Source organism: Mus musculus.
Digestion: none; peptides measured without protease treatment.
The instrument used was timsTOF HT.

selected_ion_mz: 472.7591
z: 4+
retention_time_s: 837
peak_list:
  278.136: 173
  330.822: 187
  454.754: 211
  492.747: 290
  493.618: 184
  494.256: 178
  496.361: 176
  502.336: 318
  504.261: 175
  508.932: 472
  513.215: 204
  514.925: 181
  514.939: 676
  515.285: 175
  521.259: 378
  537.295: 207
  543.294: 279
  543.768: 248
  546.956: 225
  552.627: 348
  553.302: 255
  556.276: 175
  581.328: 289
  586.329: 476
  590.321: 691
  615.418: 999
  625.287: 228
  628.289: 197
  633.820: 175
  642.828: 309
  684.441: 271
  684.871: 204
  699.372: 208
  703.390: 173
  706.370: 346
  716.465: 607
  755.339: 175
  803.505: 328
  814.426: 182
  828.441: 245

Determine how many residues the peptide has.
It has 17 residues.

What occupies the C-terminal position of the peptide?
Threonine (T).

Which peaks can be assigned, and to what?
502.34 (y4+), 615.42 (y5+), 716.47 (y6+), 803.51 (y7+), 586.33 (y16+++), 625.29 (b5+), 492.75 (b9++), 514.93 (b14+++), 828.44 (b15++), 552.63 (b15+++), 590.32 (b16+++), 628.29 (b12-H2O++), 496.36 (int. LRLL)

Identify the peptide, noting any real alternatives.
MKNNHSKSGTSTLRLLT (99%)

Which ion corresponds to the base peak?
For m/z 615.418, the assignment is y5+: the last 5 residues (LRLLT), charge 1+.

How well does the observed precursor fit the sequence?
The calculated m/z is 472.7572, so the error is +4.1 ppm.

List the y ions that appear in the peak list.
y4, y5, y6, y7 and y16.